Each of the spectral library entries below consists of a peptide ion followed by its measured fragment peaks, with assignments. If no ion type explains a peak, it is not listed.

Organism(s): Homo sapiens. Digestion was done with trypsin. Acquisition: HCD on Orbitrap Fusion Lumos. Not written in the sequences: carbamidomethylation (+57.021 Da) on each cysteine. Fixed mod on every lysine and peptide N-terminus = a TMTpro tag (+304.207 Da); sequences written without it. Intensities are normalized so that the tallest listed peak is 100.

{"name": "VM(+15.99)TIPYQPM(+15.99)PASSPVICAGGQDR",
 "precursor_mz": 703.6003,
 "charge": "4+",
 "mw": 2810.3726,
 "peaks": [[169.134,17,"PV-CO internal"],[175.119,26,"y1"],[197.128,10,"PV internal"],[233.128,31,"PY-CO internal"],[245.095,58,"PM(+15.99) internal"],[261.124,22,"PY internal"],[373.155,7,"y7-H2O²⁺"],[382.161,9,"y7²⁺"],[389.182,54,"PYQ internal"],[404.283,37,"b1"],[413.185,28,"PM(+15.99)PA internal"],[475.226,13,"y4"],[500.217,7,"PM(+15.99)PAS internal"],[532.247,73,"y5"],[539.283,7,"PASSPV internal"],[551.319,31,"b2"],[587.250,11,"PM(+15.99)PASS internal"],[588.368,13,"b3-CH4SO"],[603.284,64,"y6"],[624.371,7,"a3"],[633.269,14,"PYQPM(+15.99) internal"],[634.356,29,"b3-H2O"],[652.366,84,"b3"],[701.452,19,"b4-CH4SO"],[737.455,17,"a4"],[747.440,14,"b4-H2O"],[763.315,82,"y7"],[765.450,100,"b4"],[876.399,46,"y8"],[1025.565,8,"b6"],[1072.519,33,"y10"],[1073.522,35,"y10+i"],[1153.625,33,"b7"],[1154.626,34,"b7+i"],[1159.552,9,"y11"],[1246.581,19,"y12"],[1414.672,31,"y14"],[1415.674,50,"y14+i"],[1594.760,9,"y16-CH4SO"],[1595.763,12,"y16-CH4SO+i"]]}
Estimated confidence: near certain, 99%

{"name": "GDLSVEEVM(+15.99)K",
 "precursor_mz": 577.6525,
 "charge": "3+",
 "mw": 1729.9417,
 "peaks": [[267.683,20,"y2-CH4SO²⁺"],[299.682,13,"y2²⁺"],[305.215,9,"whole tag"],[317.217,7,"y3-CH4SO²⁺"],[349.216,10,"y3²⁺"],[451.321,69,"y1"],[477.264,27,"b2"],[534.358,57,"y2-CH4SO"],[590.348,30,"b3"],[598.356,74,"y2"],[633.426,19,"y3-CH4SO"],[649.385,7,"a4"],[659.369,77,"b4-H2O"],[677.380,100,"b4"],[697.425,18,"y3"],[748.452,10,"a5"],[758.438,17,"b5-H2O"],[762.469,8,"y4-CH4SO"],[776.448,57,"b5"],[826.467,9,"y4"],[891.511,7,"y5-CH4SO"],[905.490,44,"b6"],[1034.533,45,"b7"]]}
Estimated confidence: near certain, 99%

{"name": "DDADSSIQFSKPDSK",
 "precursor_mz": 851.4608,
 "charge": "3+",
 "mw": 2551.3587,
 "peaks": [[305.215,23,"whole tag"],[420.242,16,"b1"],[451.321,16,"y1"],[535.269,31,"b2"],[538.352,42,"y2"],[591.872,7,"y5²⁺"],[606.306,7,"b3"],[635.389,8,"y6²⁺"],[708.921,9,"y7²⁺"],[709.423,10,"y7²⁺+i"],[721.333,32,"b4"],[732.423,6,"y4-H2O"],[750.433,100,"y4"],[772.951,9,"y8²⁺"],[808.366,10,"b5"],[845.789,12,"prec-NH3³⁺"],[877.386,15,"b6-H2O"],[892.972,9,"b11-H2O²⁺"],[893.470,14,"b11-NH3²⁺"],[895.398,19,"b6"],[901.976,21,"b11²⁺"],[902.477,37,"b11²⁺+i"],[990.470,11,"b7-H2O"],[1008.015,8,"b13²⁺"],[1008.486,11,"b7"],[1136.539,21,"b8"],[1182.739,7,"y5"],[1269.767,10,"y6"],[1283.608,13,"b9"],[1370.648,8,"b10"],[1416.836,11,"y7"]]}
Estimated confidence: near certain, 99%

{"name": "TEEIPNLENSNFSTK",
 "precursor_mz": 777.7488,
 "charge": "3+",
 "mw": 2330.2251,
 "peaks": [[120.081,5,"Imm-F"],[184.108,5,"PN-CO internal"],[202.082,12,"NS internal"],[212.103,50,"PN internal"],[226.082,4,"EN-H2O internal"],[243.134,4,"EI internal"],[244.093,4,"EN internal"],[305.215,10,"whole tag"],[325.187,18,"IPN internal"],[406.262,7,"b1"],[451.320,44,"y1"],[454.230,14,"EIPN internal"],[535.305,11,"b2"],[552.368,40,"y2"],[568.273,5,"PNLEN internal"],[621.390,4,"y3-H2O"],[636.353,9,"a3"],[639.400,66,"y3"],[655.304,4,"PNLENS internal"],[664.348,100,"b3"],[759.421,5,"b4-H2O"],[786.468,24,"y4"],[883.487,4,"y5-NH3"],[900.510,8,"y5"],[970.520,5,"b6-H2O"],[987.542,5,"y6"],[988.530,28,"b6"],[1230.649,9,"b8"]]}
Estimated confidence: near certain, 99%

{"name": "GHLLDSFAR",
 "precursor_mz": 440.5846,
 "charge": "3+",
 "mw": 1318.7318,
 "peaks": [[110.071,43,"Imm-H"],[120.081,11,"Imm-F"],[158.093,8,"y1-NH3"],[175.119,25,"y1"],[191.118,2,"FA-CO internal"],[199.180,6,"LL-CO internal"],[203.066,2,"DS internal"],[207.113,5,"SF-CO internal"],[219.113,2,"FA internal"],[223.155,3,"HL-CO internal"],[227.175,2,"LL internal"],[229.118,4,"LD internal"],[229.130,13,"y2-NH3"],[235.108,4,"SF internal"],[246.156,4,"y2"],[250.151,45,"b2²⁺"],[251.150,2,"HL internal"],[298.140,2,"LDS-H2O internal"],[305.215,3,"whole tag"],[306.145,2,"SFA internal"],[306.693,7,"b3²⁺"],[316.151,5,"LDS internal"],[332.124,7,"DSF-H2O internal"],[334.241,5,"a1"],[350.135,3,"DSF internal"],[362.236,70,"b1"],[376.198,7,"y3-NH3"],[393.225,5,"y3"],[420.749,4,"b5²⁺"],[421.172,3,"DSFA internal"],[455.260,1,"b6-H2O²⁺"],[462.246,2,"y4-H2O"],[463.230,2,"y4-NH3"],[471.301,34,"a2"],[480.257,62,"y4"],[499.295,100,"b2"],[577.273,3,"y5-H2O"],[578.257,4,"y5-NH3"],[584.385,3,"a3"],[595.284,52,"y5"],[612.380,5,"b3"],[690.357,2,"y6-H2O"],[691.344,2,"y6-NH3"],[708.368,51,"y6"],[821.451,18,"y7"],[958.510,2,"y8"]]}
Estimated confidence: near certain, 99%